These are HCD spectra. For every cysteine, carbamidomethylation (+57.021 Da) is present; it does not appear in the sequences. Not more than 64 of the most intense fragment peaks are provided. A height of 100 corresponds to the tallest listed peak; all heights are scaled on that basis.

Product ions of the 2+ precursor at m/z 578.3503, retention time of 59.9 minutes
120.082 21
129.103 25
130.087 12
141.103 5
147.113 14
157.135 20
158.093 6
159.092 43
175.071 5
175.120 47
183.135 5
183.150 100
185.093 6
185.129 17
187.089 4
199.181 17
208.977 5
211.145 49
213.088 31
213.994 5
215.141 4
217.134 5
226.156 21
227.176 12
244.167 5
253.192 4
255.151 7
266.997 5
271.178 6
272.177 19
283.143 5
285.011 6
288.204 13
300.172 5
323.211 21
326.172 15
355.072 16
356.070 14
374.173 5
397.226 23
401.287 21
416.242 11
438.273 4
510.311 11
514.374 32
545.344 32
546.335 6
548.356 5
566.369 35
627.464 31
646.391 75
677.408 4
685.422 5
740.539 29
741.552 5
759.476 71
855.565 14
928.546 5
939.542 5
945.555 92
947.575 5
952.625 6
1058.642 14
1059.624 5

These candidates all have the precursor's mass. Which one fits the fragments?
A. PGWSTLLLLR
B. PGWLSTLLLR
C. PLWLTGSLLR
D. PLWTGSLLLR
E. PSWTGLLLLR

Option C, PLWLTGSLLR. b and y ions matched to peaks: 6 for A, 5 for B, 11 for C, 9 for D and 7 for E.

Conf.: near certain
Fragment annotation:
158.093 → y1-NH3
159.092 → immonium W
175.120 → y1
183.150 → a2
199.181 → LL-CO internal
211.145 → b2
215.141 → LT internal
227.176 → LL internal
271.178 → y2-NH3
272.177 → LW-CO internal
288.204 → y2
300.172 → LW internal
397.226 → b3
401.287 → y3
510.311 → b4
545.344 → y5
646.391 → y6
759.476 → y7
945.555 → y8
1058.642 → y9